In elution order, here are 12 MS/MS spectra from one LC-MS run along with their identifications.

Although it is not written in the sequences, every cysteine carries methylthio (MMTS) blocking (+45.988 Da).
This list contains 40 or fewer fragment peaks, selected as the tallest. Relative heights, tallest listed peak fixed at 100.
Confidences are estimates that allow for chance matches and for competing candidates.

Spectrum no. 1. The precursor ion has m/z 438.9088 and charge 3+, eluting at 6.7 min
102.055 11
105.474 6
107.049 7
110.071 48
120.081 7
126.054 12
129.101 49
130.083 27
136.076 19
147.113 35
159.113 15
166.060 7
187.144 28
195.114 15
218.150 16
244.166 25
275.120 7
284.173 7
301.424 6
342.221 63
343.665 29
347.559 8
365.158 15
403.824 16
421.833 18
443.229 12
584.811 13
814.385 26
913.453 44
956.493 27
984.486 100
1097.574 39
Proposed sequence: RREEDQVALAK
Reliability: 99%
Other candidates: -
Modified residues: none | Error: -0.4 ppm | Explained intensity: 51% | Measured neutral mass: 1313.705 Da | Order not fixed by the main ion series: R1-D5
Fragment annotation:
102.055 11 immonium E
105.474 6 unassigned
107.049 7 unassigned
110.071 48 unassigned
120.081 7 unassigned
126.054 12 unassigned
129.101 49 y1-H2O
130.083 27 unassigned
136.076 19 unassigned
147.113 35 y1
159.113 15 unassigned
166.060 7 unassigned
187.144 28 unassigned
195.114 15 unassigned
218.150 16 y2
244.166 25 unassigned
275.120 7 unassigned
284.173 7 unassigned
301.424 6 unassigned
342.221 63 unassigned
343.665 29 b5++
347.559 8 unassigned
365.158 15 unassigned
403.824 16 unassigned
421.833 18 unassigned
443.229 12 unassigned
584.811 13 b10++
814.385 26 b6
913.453 44 b7
956.493 27 a8
984.486 100 b8
1097.574 39 b9

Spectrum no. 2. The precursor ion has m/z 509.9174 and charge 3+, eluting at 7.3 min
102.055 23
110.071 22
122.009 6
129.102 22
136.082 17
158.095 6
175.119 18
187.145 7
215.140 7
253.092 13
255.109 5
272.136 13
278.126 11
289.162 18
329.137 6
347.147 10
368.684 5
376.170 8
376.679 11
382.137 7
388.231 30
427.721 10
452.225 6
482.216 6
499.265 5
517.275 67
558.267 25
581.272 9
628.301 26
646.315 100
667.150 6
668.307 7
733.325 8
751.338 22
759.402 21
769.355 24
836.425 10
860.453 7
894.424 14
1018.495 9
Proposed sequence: AKDHESTLEEVNR
Reliability: 99%
Other candidates: -
Modified residues: none | Error: -1.4 ppm | Explained intensity: 72% | Measured neutral mass: 1526.730 Da | Order not fixed by the main ion series: A1-H4
Fragment annotation:
102.055 23 immonium E
110.071 22 immonium H
122.009 6 unassigned
129.102 22 unassigned
136.082 17 unassigned
158.095 6 y1-NH3
175.119 18 y1
187.145 7 TL-CO internal
215.140 7 TL internal
253.092 13 DH internal
255.109 5 unassigned
272.136 13 y2-NH3
278.126 11 unassigned
289.162 18 y2
329.137 6 unassigned
347.147 10 unassigned
368.684 5 unassigned
376.170 8 b7-H2O++
376.679 11 unassigned
382.137 7 DHE internal
388.231 30 y3
427.721 10 unassigned
452.225 6 b4
482.216 6 unassigned
499.265 5 y4-H2O
517.275 67 y4
558.267 25 unassigned
581.272 9 b5
628.301 26 y5-H2O
646.315 100 y5
667.150 6 unassigned
668.307 7 b6
733.325 8 unassigned
751.338 22 b7-H2O
759.402 21 y6
769.355 24 b7
836.425 10 unassigned
860.453 7 y7
894.424 14 unassigned
1018.495 9 unassigned

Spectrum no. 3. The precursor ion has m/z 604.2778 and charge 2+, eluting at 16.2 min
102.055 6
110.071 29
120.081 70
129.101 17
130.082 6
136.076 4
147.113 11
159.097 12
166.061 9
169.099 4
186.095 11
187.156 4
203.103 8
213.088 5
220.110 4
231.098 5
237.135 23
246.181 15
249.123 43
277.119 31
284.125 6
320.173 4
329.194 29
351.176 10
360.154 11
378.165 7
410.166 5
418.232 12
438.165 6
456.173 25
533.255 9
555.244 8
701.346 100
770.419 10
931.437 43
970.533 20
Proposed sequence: FETEPADGDVK
Reliability: 99%
Other candidates: -
Modified residues: none | Error: +0.5 ppm | Explained intensity: 72% | Measured neutral mass: 1206.541 Da | Order not fixed by the main ion series: F1-E2, P5-A6, G8-D9
Fragment annotation:
102.055 6 immonium E
110.071 29 unassigned
120.081 70 immonium F
129.101 17 y1-H2O
130.082 6 unassigned
136.076 4 unassigned
147.113 11 y1
159.097 12 unassigned
166.061 9 unassigned
169.099 4 PA internal
186.095 11 unassigned
187.156 4 unassigned
203.103 8 ET-CO internal
213.088 5 ET-H2O internal
220.110 4 unassigned
231.098 5 ET internal
237.135 23 unassigned
246.181 15 y2
249.123 43 a2
277.119 31 b2
284.125 6 PAD internal
320.173 4 unassigned
329.194 29 unassigned
351.176 10 y7++
360.154 11 b3-H2O
378.165 7 b3
410.166 5 unassigned
418.232 12 y4
438.165 6 unassigned
456.173 25 PADGD internal
533.255 9 y5
555.244 8 PADGDV internal
701.346 100 y7
770.419 10 unassigned
931.437 43 y9
970.533 20 unassigned

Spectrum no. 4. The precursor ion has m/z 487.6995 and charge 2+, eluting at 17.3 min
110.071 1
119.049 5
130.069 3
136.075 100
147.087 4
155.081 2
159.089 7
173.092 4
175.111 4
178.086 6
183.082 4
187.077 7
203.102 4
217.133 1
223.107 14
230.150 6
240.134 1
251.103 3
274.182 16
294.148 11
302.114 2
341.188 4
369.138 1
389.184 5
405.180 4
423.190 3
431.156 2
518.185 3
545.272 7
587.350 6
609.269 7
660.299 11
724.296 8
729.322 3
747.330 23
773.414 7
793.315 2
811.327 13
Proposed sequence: YSDWEM(ox)K
Reliability: 99%
Other candidates: -
Modified residues: oxidation on M6 | Error: -0.7 ppm | Explained intensity: 71% | Measured neutral mass: 973.384 Da | Order not fixed by the main ion series: M6-K7
Fragment annotation:
110.071 1 unassigned
119.049 5 unassigned
130.069 3 unassigned
136.075 100 immonium Y
147.087 4 unassigned
155.081 2 unassigned
159.089 7 immonium W
173.092 4 unassigned
175.111 4 unassigned
178.086 6 unassigned
183.082 4 unassigned
187.077 7 unassigned
203.102 4 unassigned
217.133 1 unassigned
223.107 14 a2
230.150 6 y2-CH4SO
240.134 1 unassigned
251.103 3 b2
274.182 16 unassigned
294.148 11 y2
302.114 2 DW internal
341.188 4 unassigned
369.138 1 unassigned
389.184 5 unassigned
405.180 4 y3-H2O
423.190 3 y3
431.156 2 DWE internal
518.185 3 SDWE internal
545.272 7 y4-CH4SO
587.350 6 unassigned
609.269 7 y4
660.299 11 y5-CH4SO
724.296 8 y5
729.322 3 unassigned
747.330 23 y6-CH4SO
773.414 7 unassigned
793.315 2 y6-H2O
811.327 13 y6

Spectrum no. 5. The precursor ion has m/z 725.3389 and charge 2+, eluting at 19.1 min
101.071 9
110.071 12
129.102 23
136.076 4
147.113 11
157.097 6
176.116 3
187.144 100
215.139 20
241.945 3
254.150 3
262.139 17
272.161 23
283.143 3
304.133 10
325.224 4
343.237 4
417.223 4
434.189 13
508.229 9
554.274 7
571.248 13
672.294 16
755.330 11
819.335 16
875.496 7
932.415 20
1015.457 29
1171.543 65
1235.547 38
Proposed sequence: TIGVM(ox)IM(ox)THGDDK
Reliability: 99%
Other candidates: -
Modified residues: oxidation on M5 and oxidation on M7 | Error: -0.5 ppm | Explained intensity: 89% | Measured neutral mass: 1448.663 Da | Order not fixed by the main ion series: T1-I2, V4-M5, G10-D11
Fragment annotation:
101.071 9 unassigned
110.071 12 immonium H
129.102 23 y1-H2O
136.076 4 unassigned
147.113 11 y1
157.097 6 GV internal
176.116 3 unassigned
187.144 100 a2
215.139 20 b2
241.945 3 unassigned
254.150 3 b3-H2O
262.139 17 y2
272.161 23 b3
283.143 3 unassigned
304.133 10 GVM(ox) internal
325.224 4 unassigned
343.237 4 unassigned
417.223 4 unassigned
434.189 13 y4
508.229 9 unassigned
554.274 7 unassigned
571.248 13 y5
672.294 16 y6
755.330 11 y7-CH4SO
819.335 16 y7
875.496 7 unassigned
932.415 20 y8
1015.457 29 y9-CH4SO
1171.543 65 y11-CH4SO
1235.547 38 y11

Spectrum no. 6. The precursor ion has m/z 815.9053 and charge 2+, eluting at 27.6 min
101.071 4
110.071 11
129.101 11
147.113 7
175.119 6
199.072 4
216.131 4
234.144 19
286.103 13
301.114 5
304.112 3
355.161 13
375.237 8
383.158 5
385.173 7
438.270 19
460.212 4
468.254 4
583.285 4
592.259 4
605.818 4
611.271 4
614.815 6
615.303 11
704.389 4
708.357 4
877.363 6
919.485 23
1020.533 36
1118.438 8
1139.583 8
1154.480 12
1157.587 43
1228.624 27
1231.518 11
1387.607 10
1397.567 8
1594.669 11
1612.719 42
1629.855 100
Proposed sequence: DTSVAHTSQTIDSLR
Reliability: 99%
Other candidates: -
Modified residues: none | Error: +0.1 ppm | Explained intensity: 40% | Measured neutral mass: 1629.796 Da | Order not fixed by the main ion series: D1-S3, S8-Q9, T10-D12, S13-L14
Fragment annotation:
101.071 4 immonium Q
110.071 11 immonium H
129.101 11 unassigned
147.113 7 unassigned
175.119 6 y1
199.072 4 b2-H2O
216.131 4 unassigned
234.144 19 unassigned
286.103 13 b3-H2O
301.114 5 unassigned
304.112 3 b3
355.161 13 unassigned
375.237 8 y3
383.158 5 unassigned
385.173 7 b4-H2O
438.270 19 unassigned
460.212 4 unassigned
468.254 4 unassigned
583.285 4 a6
592.259 4 unassigned
605.818 4 y11-H2O++
611.271 4 b6
614.815 6 y11++
615.303 11 unassigned
704.389 4 y6
708.357 4 unassigned
877.363 6 unassigned
919.485 23 y8
1020.533 36 y9
1118.438 8 unassigned
1139.583 8 y10-H2O
1154.480 12 unassigned
1157.587 43 y10
1228.624 27 y11
1231.518 11 unassigned
1387.607 10 unassigned
1397.567 8 unassigned
1594.669 11 unassigned
1612.719 42 unassigned
1629.855 100 unassigned

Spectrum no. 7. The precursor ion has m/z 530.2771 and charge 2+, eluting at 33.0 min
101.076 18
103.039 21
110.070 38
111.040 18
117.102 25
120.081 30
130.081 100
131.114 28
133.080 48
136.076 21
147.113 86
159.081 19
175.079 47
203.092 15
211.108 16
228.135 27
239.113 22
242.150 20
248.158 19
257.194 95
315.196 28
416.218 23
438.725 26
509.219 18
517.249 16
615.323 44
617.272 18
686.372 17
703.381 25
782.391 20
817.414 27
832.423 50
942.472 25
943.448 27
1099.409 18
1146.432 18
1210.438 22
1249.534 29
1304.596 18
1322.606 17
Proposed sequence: VQEWQELK
Reliability: 90%
Other candidates: -
Modified residues: none | Error: -0.0 ppm | Explained intensity: 21% | Measured neutral mass: 1058.540 Da | Order not fixed by the main ion series: V1-Q2, W4-L7
Fragment annotation:
101.076 18 unassigned
103.039 21 unassigned
110.070 38 unassigned
111.040 18 unassigned
117.102 25 unassigned
120.081 30 unassigned
130.081 100 unassigned
131.114 28 unassigned
133.080 48 unassigned
136.076 21 unassigned
147.113 86 y1
159.081 19 unassigned
175.079 47 unassigned
203.092 15 unassigned
211.108 16 b2-NH3
228.135 27 b2
239.113 22 unassigned
242.150 20 unassigned
248.158 19 unassigned
257.194 95 unassigned
315.196 28 unassigned
416.218 23 unassigned
438.725 26 unassigned
509.219 18 unassigned
517.249 16 unassigned
615.323 44 unassigned
617.272 18 unassigned
686.372 17 unassigned
703.381 25 y5
782.391 20 unassigned
817.414 27 unassigned
832.423 50 y6
942.472 25 y7-H2O
943.448 27 y7-NH3
1099.409 18 unassigned
1146.432 18 unassigned
1210.438 22 unassigned
1249.534 29 unassigned
1304.596 18 unassigned
1322.606 17 unassigned

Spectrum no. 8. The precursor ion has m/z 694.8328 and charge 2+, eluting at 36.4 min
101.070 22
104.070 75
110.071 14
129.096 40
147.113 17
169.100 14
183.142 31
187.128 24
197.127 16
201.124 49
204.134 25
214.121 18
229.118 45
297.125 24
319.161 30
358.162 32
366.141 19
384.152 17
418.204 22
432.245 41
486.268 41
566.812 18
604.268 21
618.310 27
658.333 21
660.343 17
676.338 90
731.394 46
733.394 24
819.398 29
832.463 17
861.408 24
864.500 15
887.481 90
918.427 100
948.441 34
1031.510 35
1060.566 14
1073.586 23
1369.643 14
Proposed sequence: DLEIGGTVADGEGR
Reliability: 90%
Other candidates: -
Modified residues: none | Error: -5.0 ppm | Explained intensity: 26% | Measured neutral mass: 1387.651 Da | Order not fixed by the main ion series: D1-L2, G6-V8, A9-D10, G11-R14
Fragment annotation:
101.070 22 unassigned
104.070 75 unassigned
110.071 14 unassigned
129.096 40 unassigned
147.113 17 unassigned
169.100 14 unassigned
183.142 31 unassigned
187.128 24 unassigned
197.127 16 unassigned
201.124 49 a2
204.134 25 unassigned
214.121 18 unassigned
229.118 45 b2
297.125 24 unassigned
319.161 30 unassigned
358.162 32 b3
366.141 19 unassigned
384.152 17 unassigned
418.204 22 y4
432.245 41 unassigned
486.268 41 unassigned
566.812 18 unassigned
604.268 21 y6
618.310 27 unassigned
658.333 21 unassigned
660.343 17 unassigned
676.338 90 unassigned
731.394 46 unassigned
733.394 24 unassigned
819.398 29 unassigned
832.463 17 unassigned
861.408 24 y9
864.500 15 unassigned
887.481 90 unassigned
918.427 100 y10
948.441 34 unassigned
1031.510 35 y11
1060.566 14 unassigned
1073.586 23 unassigned
1369.643 14 unassigned
Probably mixed in: EGQSVGVIADGIDK (2+, m/z 694.36): y1 147.113, y4 432.245, y6 618.310, y7 731.394, y9 887.481, y11 1073.586

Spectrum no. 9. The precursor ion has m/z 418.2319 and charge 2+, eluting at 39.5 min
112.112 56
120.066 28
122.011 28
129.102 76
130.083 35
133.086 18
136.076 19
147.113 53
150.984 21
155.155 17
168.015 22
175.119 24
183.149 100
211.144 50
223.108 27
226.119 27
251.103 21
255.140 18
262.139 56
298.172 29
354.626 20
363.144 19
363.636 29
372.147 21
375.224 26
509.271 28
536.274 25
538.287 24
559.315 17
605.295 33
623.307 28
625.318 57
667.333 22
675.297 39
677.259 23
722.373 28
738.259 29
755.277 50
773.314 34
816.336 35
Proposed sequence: LPSDLYK
Reliability: 90%
Other candidates: -
Modified residues: none | Error: +0.6 ppm | Explained intensity: 31% | Measured neutral mass: 834.449 Da | Order not fixed by the main ion series: D4-Y6
Fragment annotation:
112.112 56 unassigned
120.066 28 unassigned
122.011 28 unassigned
129.102 76 y1-H2O
130.083 35 unassigned
133.086 18 unassigned
136.076 19 immonium Y
147.113 53 y1
150.984 21 unassigned
155.155 17 unassigned
168.015 22 unassigned
175.119 24 unassigned
183.149 100 a2
211.144 50 b2
223.108 27 unassigned
226.119 27 unassigned
251.103 21 unassigned
255.140 18 unassigned
262.139 56 unassigned
298.172 29 unassigned
354.626 20 unassigned
363.144 19 unassigned
363.636 29 unassigned
372.147 21 unassigned
375.224 26 unassigned
509.271 28 unassigned
536.274 25 unassigned
538.287 24 y4
559.315 17 unassigned
605.295 33 unassigned
623.307 28 unassigned
625.318 57 y5
667.333 22 unassigned
675.297 39 unassigned
677.259 23 unassigned
722.373 28 y6
738.259 29 unassigned
755.277 50 unassigned
773.314 34 unassigned
816.336 35 unassigned

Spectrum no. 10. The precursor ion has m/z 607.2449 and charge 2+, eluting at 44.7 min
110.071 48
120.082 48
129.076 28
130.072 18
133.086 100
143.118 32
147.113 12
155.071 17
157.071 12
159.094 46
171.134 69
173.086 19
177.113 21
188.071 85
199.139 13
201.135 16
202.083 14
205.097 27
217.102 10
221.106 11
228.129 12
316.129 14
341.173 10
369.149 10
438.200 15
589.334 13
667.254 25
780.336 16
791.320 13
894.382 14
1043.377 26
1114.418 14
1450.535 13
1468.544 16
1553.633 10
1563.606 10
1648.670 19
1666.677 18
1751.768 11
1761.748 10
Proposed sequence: VACNLNDAACK
Reliability: 90%
Other candidates: -
Modified residues: only the fixed ones | Error: -0.6 ppm | Explained intensity: 15% | Measured neutral mass: 1212.475 Da | Order not fixed by the main ion series: N6-C10
Fragment annotation:
110.071 48 unassigned
120.082 48 unassigned
129.076 28 unassigned
130.072 18 unassigned
133.086 100 unassigned
143.118 32 a2
147.113 12 y1
155.071 17 unassigned
157.071 12 unassigned
159.094 46 unassigned
171.134 69 unassigned
173.086 19 unassigned
177.113 21 unassigned
188.071 85 unassigned
199.139 13 unassigned
201.135 16 unassigned
202.083 14 unassigned
205.097 27 unassigned
217.102 10 unassigned
221.106 11 unassigned
228.129 12 unassigned
316.129 14 unassigned
341.173 10 unassigned
369.149 10 unassigned
438.200 15 unassigned
589.334 13 unassigned
667.254 25 y6
780.336 16 y7
791.320 13 unassigned
894.382 14 y8
1043.377 26 y9
1114.418 14 y10
1450.535 13 unassigned
1468.544 16 unassigned
1553.633 10 unassigned
1563.606 10 unassigned
1648.670 19 unassigned
1666.677 18 unassigned
1751.768 11 unassigned
1761.748 10 unassigned

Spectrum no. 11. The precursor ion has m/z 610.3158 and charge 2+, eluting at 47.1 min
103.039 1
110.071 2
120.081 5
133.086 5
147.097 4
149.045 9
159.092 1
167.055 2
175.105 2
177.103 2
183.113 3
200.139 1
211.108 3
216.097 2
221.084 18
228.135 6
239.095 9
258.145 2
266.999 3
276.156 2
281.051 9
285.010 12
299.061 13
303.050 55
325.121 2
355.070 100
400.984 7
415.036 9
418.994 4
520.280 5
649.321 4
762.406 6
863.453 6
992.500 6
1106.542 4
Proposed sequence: LNETLEMLEK
Reliability: 90%
Other candidates: -
Modified residues: none | Error: +0.4 ppm | Explained intensity: 14% | Measured neutral mass: 1218.617 Da | Order not fixed by the main ion series: M7-L8, E9-K10
Fragment annotation:
103.039 1 unassigned
110.071 2 unassigned
120.081 5 unassigned
133.086 5 unassigned
147.097 4 unassigned
149.045 9 unassigned
159.092 1 unassigned
167.055 2 unassigned
175.105 2 unassigned
177.103 2 unassigned
183.113 3 unassigned
200.139 1 a2
211.108 3 b2-NH3
216.097 2 unassigned
221.084 18 unassigned
228.135 6 b2
239.095 9 unassigned
258.145 2 y2-H2O
266.999 3 unassigned
276.156 2 y2
281.051 9 unassigned
285.010 12 unassigned
299.061 13 unassigned
303.050 55 unassigned
325.121 2 unassigned
355.070 100 unassigned
400.984 7 unassigned
415.036 9 unassigned
418.994 4 unassigned
520.280 5 y4
649.321 4 y5
762.406 6 y6
863.453 6 y7
992.500 6 y8
1106.542 4 y9

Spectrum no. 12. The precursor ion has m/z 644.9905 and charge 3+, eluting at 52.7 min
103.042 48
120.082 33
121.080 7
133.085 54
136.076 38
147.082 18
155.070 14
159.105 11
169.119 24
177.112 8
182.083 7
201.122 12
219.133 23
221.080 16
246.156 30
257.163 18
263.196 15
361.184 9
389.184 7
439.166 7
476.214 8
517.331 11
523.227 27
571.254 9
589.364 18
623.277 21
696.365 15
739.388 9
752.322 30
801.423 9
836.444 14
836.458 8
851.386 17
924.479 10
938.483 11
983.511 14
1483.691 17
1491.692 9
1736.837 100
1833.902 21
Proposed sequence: VPPRPPGYAFVEFDDAR
Reliability: 99%
Other candidates: -
Modified residues: none | Error: -1.7 ppm | Explained intensity: 43% | Measured neutral mass: 1931.950 Da | Order not fixed by the main ion series: P3-R4, P5-F10, A16-R17
Fragment annotation:
103.042 48 unassigned
120.082 33 immonium F
121.080 7 unassigned
133.085 54 unassigned
136.076 38 immonium Y
147.082 18 unassigned
155.070 14 unassigned
159.105 11 unassigned
169.119 24 unassigned
177.112 8 unassigned
182.083 7 unassigned
201.122 12 unassigned
219.133 23 unassigned
221.080 16 unassigned
246.156 30 y2
257.163 18 unassigned
263.196 15 unassigned
361.184 9 y3
389.184 7 PGYA internal
439.166 7 unassigned
476.214 8 y4
517.331 11 unassigned
523.227 27 unassigned
571.254 9 unassigned
589.364 18 unassigned
623.277 21 y5
696.365 15 unassigned
739.388 9 unassigned
752.322 30 y6
801.423 9 unassigned
836.444 14 unassigned
836.458 8 unassigned
851.386 17 y7
924.479 10 unassigned
938.483 11 unassigned
983.511 14 unassigned
1483.691 17 y13
1491.692 9 unassigned
1736.837 100 y15
1833.902 21 y16

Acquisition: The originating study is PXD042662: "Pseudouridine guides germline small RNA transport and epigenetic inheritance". Taxon: Arabidopsis thaliana. Anti-GFP magnetic bead co-IP from GFP-NHP2 or Col-0 tissue; in-solution trypsin digestion (TCEP, MMTS); Evosep One 88 min gradient on C18 column; Orbitrap Exploris 480, positive mode DDA, HCD. Experimental condition: extract: anti-GFP immunoprecipitation. Protease for the digest: trypsin. The instrument used was Orbitrap Exploris 480.